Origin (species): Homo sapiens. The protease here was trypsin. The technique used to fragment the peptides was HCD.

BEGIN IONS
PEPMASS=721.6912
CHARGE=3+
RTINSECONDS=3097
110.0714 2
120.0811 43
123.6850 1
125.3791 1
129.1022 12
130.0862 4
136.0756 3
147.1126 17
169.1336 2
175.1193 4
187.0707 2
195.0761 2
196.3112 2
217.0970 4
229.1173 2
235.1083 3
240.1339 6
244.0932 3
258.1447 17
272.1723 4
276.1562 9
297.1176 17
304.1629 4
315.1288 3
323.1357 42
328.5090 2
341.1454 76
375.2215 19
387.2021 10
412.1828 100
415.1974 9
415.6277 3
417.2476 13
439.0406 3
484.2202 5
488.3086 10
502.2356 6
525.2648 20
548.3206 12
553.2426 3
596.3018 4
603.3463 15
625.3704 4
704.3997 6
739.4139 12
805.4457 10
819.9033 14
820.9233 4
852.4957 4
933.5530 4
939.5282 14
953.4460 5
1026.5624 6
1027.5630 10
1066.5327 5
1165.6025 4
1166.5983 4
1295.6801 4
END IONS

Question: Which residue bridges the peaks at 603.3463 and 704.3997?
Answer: The observed gap, 101.0534, agrees with the residue mass of threonine (T), 101.0477.

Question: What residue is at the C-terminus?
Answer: Arginine, R.

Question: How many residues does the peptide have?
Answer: Number of residues: 19.

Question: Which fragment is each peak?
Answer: 412.1828 b4; 341.1454 b3; 120.0811 F immonium; 323.1357 b3-H2O; 525.2648 b5; 603.3463 y5; 819.9033 y14++; 417.2476 y3; 805.4457 y7; 704.3997 y6; 175.1193 y1; 596.3018 b6; 933.5530 y8; 304.1629 y2; 244.0932 internal DQ; 315.1288 internal ADQ; 195.0761 b2-H2O; 187.0707 internal AD

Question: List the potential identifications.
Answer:
* [Gln->pyro-Glu]-QTQALADQFEDKTTSVLER, 0.99

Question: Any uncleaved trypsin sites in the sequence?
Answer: It contains 1, located after K12.

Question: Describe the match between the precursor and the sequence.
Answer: The theoretical m/z is 721.6903, which gives an error of +1.2 ppm.

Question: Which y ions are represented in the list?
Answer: y1, y2, y3, y5, y6, y7, y8 and y14.

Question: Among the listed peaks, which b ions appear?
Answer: b3, b4, b5 and b6.